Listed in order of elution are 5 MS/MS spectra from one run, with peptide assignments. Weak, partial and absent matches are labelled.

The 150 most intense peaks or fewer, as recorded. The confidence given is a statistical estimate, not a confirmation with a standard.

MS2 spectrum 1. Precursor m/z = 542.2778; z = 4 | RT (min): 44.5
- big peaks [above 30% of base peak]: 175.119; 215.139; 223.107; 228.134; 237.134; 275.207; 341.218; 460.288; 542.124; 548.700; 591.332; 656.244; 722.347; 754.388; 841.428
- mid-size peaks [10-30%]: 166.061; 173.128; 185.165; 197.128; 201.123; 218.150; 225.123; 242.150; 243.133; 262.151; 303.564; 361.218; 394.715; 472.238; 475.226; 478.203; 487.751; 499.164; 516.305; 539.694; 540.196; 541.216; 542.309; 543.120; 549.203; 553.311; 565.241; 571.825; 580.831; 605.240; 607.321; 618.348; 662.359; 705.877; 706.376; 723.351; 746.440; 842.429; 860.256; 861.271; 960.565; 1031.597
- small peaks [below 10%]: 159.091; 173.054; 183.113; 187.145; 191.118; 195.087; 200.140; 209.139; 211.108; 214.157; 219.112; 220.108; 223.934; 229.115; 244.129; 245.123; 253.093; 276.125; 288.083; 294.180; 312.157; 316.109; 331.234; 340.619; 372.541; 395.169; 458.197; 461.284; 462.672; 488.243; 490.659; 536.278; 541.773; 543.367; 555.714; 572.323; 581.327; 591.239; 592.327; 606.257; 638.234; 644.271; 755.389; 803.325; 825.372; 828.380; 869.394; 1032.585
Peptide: VQLQN[Deamidated]GDSYEATIKDIDKK (highly likely)
Precursor error: -1.4 ppm
Annotation: 200.140 a2 | 211.108 b2-NH3 | 228.134 b2 | 275.207 y2 | 288.083 int. N[Deamidated]GD | 341.218 b3 | 472.238 int. KDID | 516.305 y9²⁺ | 571.825 y10-H2O²⁺ | 572.323 y10-H2O²⁺ M+1 | 580.831 y10²⁺ | 618.348 y5 | 662.359 y11²⁺ | 705.877 y12²⁺ | 706.376 y12²⁺ M+1 | 746.440 y6 | 754.388 y13-H2O²⁺ | 825.372 b8-H2O | 960.565 y8 | 1031.597 y9

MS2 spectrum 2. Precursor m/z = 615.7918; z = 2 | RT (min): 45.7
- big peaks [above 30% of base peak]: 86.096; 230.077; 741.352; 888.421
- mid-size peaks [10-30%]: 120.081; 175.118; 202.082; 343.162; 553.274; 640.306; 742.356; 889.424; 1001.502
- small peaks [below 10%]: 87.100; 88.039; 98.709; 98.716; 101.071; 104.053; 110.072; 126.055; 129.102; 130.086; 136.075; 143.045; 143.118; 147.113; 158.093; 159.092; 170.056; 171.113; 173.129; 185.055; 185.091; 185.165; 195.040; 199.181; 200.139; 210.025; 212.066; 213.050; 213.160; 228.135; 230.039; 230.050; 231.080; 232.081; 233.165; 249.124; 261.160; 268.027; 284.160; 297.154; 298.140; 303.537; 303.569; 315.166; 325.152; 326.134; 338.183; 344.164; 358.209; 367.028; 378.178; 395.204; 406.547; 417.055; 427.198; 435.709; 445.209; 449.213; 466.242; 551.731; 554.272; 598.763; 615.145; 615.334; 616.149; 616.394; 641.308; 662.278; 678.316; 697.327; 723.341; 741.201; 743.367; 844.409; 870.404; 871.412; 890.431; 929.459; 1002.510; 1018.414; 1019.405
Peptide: N[Deamidated]NLFTSSAGYR (about even) / NN[Deamidated]LFTSSAGYR (about even)
These differ only in where the modification sits.
Annotation for the leading candidate: 86.096 imm(L/I) | 87.100 imm(L/I) M+1 | 88.039 a1 | 120.081 imm(F) | 136.075 imm(Y) | 158.093 y1-NH3 | 175.118 y1 | 200.139 int. NL-CO | 202.082 a2 | 212.066 b2-H2O | 213.050 b2-NH3 | 228.135 int. NL | 230.077 b2 | 231.080 b2 M+1 | 232.081 b2 M+2 | 233.165 int. LF-CO | 249.124 int. FT | 261.160 int. LF | 315.166 a3 | 325.152 b3-H2O | 326.134 b3-NH3 | 338.183 y2 | 343.162 b3 | 344.164 b3 M+1 | 378.178 y3-NH3 | 395.204 y3 | 435.709 y8-H2O²⁺ | 449.213 y4-NH3 | 466.242 y4 | 553.274 y5 | 640.306 y6 | 641.308 y6 M+1 | 678.316 b6 | 723.341 y7-H2O | 741.352 y7 | 742.356 y7 M+1 | 870.404 y8-H2O | 871.412 y8-H2O M+1 | 888.421 y8 | 889.424 y8 M+1 | 890.431 y8 M+2 | 1001.502 y9 | 1002.510 y9 M+1

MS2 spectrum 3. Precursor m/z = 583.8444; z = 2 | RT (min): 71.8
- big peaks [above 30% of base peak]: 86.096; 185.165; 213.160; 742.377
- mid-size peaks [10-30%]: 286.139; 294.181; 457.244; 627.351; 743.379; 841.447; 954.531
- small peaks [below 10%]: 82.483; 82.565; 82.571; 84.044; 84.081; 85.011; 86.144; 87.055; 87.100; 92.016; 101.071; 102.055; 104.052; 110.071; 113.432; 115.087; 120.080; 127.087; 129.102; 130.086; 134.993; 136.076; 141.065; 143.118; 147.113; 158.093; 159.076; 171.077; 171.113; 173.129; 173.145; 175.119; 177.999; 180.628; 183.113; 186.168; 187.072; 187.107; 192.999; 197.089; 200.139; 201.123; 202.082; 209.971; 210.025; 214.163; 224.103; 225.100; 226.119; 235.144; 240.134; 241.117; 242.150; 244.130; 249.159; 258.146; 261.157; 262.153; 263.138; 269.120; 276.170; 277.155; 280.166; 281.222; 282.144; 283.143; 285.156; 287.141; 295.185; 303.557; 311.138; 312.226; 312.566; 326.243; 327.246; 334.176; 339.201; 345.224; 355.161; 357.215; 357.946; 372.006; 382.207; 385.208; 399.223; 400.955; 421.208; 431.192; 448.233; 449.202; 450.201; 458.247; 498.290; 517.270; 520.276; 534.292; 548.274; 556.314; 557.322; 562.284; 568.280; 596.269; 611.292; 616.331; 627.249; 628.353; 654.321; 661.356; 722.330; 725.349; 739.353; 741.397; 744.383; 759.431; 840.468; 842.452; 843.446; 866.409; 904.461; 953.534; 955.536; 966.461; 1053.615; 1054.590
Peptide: LVLVN[Deamidated]AVYFK (almost certain)
Precursor error: -0.4 ppm
Annotation: 84.081 imm(K-NH3) | 86.096 imm(L/I) | 87.100 imm(L/I) M+1 | 120.080 imm(F) | 129.102 y1-H2O | 130.086 y1-NH3 | 136.076 imm(Y) | 143.118 int. AV-CO | 147.113 y1 | 159.076 int. N[Deamidated]A-CO | 171.113 int. AV | 185.165 a2 | 186.168 a2 M+1 | 187.072 int. N[Deamidated]A | 213.160 b2 | 214.163 b2 M+1 | 235.144 int. VY-CO | 263.138 int. VY | 276.170 y2-H2O | 277.155 y2-NH3 | 283.143 int. YF-CO | 286.139 int. VN[Deamidated]A | 287.141 int. VN[Deamidated]A M+1 | 294.181 y2 | 295.185 y2 M+1 | 311.138 int. YF | 312.226 int. VLV | 326.243 b3 | 327.246 b3 M+1 | 334.176 int. AVY | 385.208 int. VN[Deamidated]AV | 399.223 int. LVN[Deamidated]A | 449.202 int. N[Deamidated]AVY | 450.201 int. N[Deamidated]AVY M+1 | 457.244 y3 | 458.247 y3 M+1 | 556.314 y4 | 557.322 y4 M+1 | 627.351 y5 | 628.353 y5 M+1 | 725.349 y6-NH3 | 742.377 y6 | 743.379 y6 M+1 | 744.383 y6 M+2 | 841.447 y7 | 842.452 y7 M+1 | 954.531 y8 | 955.536 y8 M+1

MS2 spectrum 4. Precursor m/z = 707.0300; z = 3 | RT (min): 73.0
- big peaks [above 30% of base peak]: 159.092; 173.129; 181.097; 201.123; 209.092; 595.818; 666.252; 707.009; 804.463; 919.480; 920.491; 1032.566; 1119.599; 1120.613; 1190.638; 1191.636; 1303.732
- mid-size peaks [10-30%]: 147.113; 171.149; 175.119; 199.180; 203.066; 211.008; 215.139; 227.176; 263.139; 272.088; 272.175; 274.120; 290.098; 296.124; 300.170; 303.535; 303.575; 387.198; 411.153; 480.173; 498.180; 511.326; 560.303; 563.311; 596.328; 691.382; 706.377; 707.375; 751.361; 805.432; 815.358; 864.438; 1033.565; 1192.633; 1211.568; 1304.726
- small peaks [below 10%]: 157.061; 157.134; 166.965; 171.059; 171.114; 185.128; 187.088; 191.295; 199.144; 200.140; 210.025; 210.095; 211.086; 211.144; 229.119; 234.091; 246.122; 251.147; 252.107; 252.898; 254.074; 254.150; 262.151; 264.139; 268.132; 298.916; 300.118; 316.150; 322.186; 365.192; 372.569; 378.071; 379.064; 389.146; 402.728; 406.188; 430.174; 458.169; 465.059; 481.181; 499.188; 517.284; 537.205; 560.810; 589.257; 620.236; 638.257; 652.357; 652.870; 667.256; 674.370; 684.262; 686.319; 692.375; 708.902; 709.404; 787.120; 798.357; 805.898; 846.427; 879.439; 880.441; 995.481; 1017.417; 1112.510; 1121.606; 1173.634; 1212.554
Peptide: EPSDSWLIASLDLQNSSKK with an M+1 precursor (almost certain)
Annotation: 147.113 y1 | 157.134 int. IA-CO | 159.092 imm(W) | 173.129 int. SL-CO | 185.128 int. IA | 199.180 int. LI-CO | 201.123 int. SL | 203.066 int. SD | 209.092 b2-H2O | 210.095 b2-H2O M+1 | 227.176 int. LI | 229.119 int. LD | 246.122 int. SW-CO | 272.088 int. SDS-H2O | 272.175 int. WL-CO | 274.120 int. SW | 290.098 int. SDS | 296.124 b3-H2O | 300.118 int. PSD | 300.170 int. WL | 316.150 int. SLD | 389.146 int. DSW | 402.728 y7²⁺ | 411.153 b4-H2O | 498.180 b5-H2O | 499.188 b5-H2O M+1 | 560.303 y10²⁺ | 563.311 y5 | 595.818 y11²⁺ | 652.357 y12²⁺ | 684.262 b6-H2O | 691.382 y6 | 708.902 y13²⁺ | 709.404 y13²⁺ M+1 | 804.463 y7 | 815.358 b7 | 919.480 y8 | 920.491 y8 M+1 | 1032.566 y9 | 1033.565 y9 M+1 | 1119.599 y10 | 1173.634 y11-NH3 | 1190.638 y11 | 1191.636 y11 M+1 | 1192.633 y11 M+2 | 1303.732 y12 | 1304.726 y12 M+1

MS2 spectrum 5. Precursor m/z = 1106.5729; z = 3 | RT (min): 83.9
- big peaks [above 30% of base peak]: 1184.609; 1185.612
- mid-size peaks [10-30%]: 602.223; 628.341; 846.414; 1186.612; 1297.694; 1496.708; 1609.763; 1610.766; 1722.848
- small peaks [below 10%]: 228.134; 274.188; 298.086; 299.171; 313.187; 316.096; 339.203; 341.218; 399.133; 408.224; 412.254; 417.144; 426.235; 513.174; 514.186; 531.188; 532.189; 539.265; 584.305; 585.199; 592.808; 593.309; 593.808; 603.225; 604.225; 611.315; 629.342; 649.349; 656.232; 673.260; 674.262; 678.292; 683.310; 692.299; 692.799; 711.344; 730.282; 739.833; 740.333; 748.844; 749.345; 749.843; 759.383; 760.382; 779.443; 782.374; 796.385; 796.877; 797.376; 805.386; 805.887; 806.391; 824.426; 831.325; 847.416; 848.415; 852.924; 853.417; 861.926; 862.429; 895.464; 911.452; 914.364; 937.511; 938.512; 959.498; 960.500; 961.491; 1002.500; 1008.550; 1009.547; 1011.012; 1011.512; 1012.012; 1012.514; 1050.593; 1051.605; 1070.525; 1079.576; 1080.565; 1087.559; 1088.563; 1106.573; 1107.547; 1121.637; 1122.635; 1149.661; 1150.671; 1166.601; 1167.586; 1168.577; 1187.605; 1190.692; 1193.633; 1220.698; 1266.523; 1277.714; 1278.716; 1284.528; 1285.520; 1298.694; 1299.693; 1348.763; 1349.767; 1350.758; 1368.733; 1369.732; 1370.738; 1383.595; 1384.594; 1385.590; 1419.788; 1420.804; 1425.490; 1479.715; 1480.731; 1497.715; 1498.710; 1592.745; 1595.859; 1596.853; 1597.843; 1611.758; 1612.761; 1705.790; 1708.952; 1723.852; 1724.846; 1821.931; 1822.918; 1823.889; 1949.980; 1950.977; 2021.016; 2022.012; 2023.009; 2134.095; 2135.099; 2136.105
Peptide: C[Pyro-carbamidomethyl]TATNAAGTTQSHVLLLVQALPQISMPQEVR (more likely than not)
Annotation: 228.134 int. VQ | 274.188 y2 | 298.086 b3-H2O | 299.171 int. VQA | 313.187 int. QAL | 316.096 b3 | 339.203 int. LPQ | 341.218 int. LVQ | 399.133 b4-H2O | 412.254 int. LVQA | 417.144 b4 | 426.235 int. PQIS | 513.174 b5-H2O | 531.188 b5 | 532.189 b5 M+1 | 585.199 b6-NH3 | 592.808 y10²⁺ | 593.309 y10²⁺ M+1 | 593.808 y10²⁺ M+2 | 602.223 b6 | 603.225 b6 M+1 | 604.225 b6 M+2 | 611.315 y5-NH3 | 628.341 y5 | 629.342 y5 M+1 | 649.349 y11²⁺ | 656.232 b7-NH3 | 673.260 b7 | 674.262 b7 M+1 | 692.299 b14²⁺ | 692.799 b14²⁺ M+1 | 730.282 b8 | 739.833 b15-H2O²⁺ | 740.333 b15-NH3²⁺ | 748.844 b15²⁺ | 749.345 b15²⁺ M+1 | 749.843 b15²⁺ M+2 | 759.383 y6 | 760.382 y6 M+1 | 796.385 b16-H2O²⁺ | 796.877 b16-NH3²⁺ | 797.376 b16-NH3²⁺ M+1 | 805.386 b16²⁺ | 805.887 b16²⁺ M+1 | 806.391 b16²⁺ M+2 | 831.325 b9 | 846.414 y7 | 847.416 y7 M+1 | 848.415 y7 M+2 | 852.924 b17-H2O²⁺ | 853.417 b17-NH3²⁺ | 861.926 b17²⁺ | 862.429 b17²⁺ M+1 | 914.364 b10-H2O | 959.498 y8 | 960.500 y8 M+1 | 1002.500 b20-NH3²⁺ | 1011.012 b20²⁺ | 1011.512 b20²⁺ M+1 | 1012.012 b20²⁺ M+2 | 1012.514 b20²⁺ M+3 | 1070.525 y9-NH3 | 1087.559 y9 | 1088.563 y9 M+1 | 1106.573 prec³⁺ | 1166.601 y10-H2O | 1167.586 y10-NH3 | 1184.609 y10 | 1185.612 y10 M+1 | 1186.612 y10 M+2 | 1187.605 y10 M+3 | 1266.523 b13-H2O | 1284.528 b13 | 1285.520 b13 M+1 | 1297.694 y11 | 1298.694 y11 M+1 | 1299.693 y11 M+2 | 1368.733 y12 | 1369.732 y12 M+1 | 1370.738 y12 M+2 | 1383.595 b14 | 1384.594 b14 M+1 | 1385.590 b14 M+2 | 1592.745 b16-NH3 | 1595.859 y14 | 1596.853 y14 M+1 | 1597.843 y14 M+2 | 1609.763 b16 | 1610.766 b16 M+1 | 1611.758 b16 M+2 | 1612.761 b16 M+3 | 1708.952 y15 | 1722.848 b17 | 1723.852 b17 M+1 | 1724.846 b17 M+2 | 1821.931 b18 | 1949.980 b19 | 1950.977 b19 M+1 | 2021.016 b20 | 2022.012 b20 M+1 | 2023.009 b20 M+2 | 2134.095 b21 | 2135.099 b21 M+1 | 2136.105 b21 M+2

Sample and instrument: Organism: Homo sapiens. Human aortic valve leaflets from heart transplant donors (controls) and from patients with calcific aortic valve disease, the latter split into noncalcified and calcified regions, were profiled by extracellular matrix proteomics to study hyalectan remodelling. This dataset holds the guanidine hydrochloride (core matrisome) extracts. Sample conditions: material: aortic valve leaflet; extract: 4 M guanidine hydrochloride extract (core matrisome), deglycosylated. Cleaved with trypsin. Instrument = Q Exactive HF; fragmentation = HCD.